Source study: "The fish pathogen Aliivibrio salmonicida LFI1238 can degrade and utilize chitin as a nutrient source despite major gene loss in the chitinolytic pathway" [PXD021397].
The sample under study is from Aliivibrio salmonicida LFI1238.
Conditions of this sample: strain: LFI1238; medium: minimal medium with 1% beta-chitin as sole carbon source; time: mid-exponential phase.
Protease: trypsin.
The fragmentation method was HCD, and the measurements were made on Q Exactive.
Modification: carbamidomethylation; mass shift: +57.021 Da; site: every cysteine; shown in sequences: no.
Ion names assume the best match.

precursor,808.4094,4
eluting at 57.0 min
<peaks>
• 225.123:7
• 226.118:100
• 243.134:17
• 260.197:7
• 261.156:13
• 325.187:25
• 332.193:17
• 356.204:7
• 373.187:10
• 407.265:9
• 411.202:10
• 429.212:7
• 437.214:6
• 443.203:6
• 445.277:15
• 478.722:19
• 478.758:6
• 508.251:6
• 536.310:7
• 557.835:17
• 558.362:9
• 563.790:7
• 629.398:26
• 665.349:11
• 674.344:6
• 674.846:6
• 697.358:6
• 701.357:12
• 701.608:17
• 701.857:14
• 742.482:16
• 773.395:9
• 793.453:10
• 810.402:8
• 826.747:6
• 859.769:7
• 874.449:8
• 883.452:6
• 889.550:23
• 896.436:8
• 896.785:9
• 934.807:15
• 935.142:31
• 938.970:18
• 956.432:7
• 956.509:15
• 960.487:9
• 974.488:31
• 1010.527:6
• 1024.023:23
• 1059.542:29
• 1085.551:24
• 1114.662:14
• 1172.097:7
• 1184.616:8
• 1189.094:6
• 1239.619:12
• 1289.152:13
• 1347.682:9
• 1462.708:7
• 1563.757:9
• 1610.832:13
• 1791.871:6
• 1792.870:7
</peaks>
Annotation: 935.142 y23^3 isotope, 325.187 int PQV, 1085.551 y8, 243.134 b2, 701.608 y23^4 isotope, 956.509 y7, 934.807 y23^3, 701.857 y23^4 2nd isotope, 1289.152 y21^2, 701.357 y23^4, 1239.619 y20^2, 665.349 y5, 793.453 y6, 411.202 b3-18, 1347.682 y10, 1563.757 y12, 960.487 y15^2, 407.265 y3, 1184.616 y9, 896.436 y14^2, 1792.870 y14 isotope, 429.212 b3, 536.310 y4, 260.197 y2, 1462.708 y11, 859.769 y21^3, 225.123 b2-18, 674.846 y10^2 isotope, 478.758 y7^2, 1791.871 y14, 508.251 b4-18, 1189.094 y19^2, 674.344 y10^2, 826.747 y20^3
Potential peptides:
- ELWPQVTTENLKDLTDYVEYKEEFLK (very high)
Mods: none; Elemental formula: C149H224N32O48; Mass error: +0.4 ppm; Explained intensity: 43%; Backbone bonds with an ion: 18 of 25; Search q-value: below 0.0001; Species: Aliivibrio salmonicida; Order not fixed by the main ion series: E1-L2, P4-Q5, T8-L11, D13-L14, L25-K26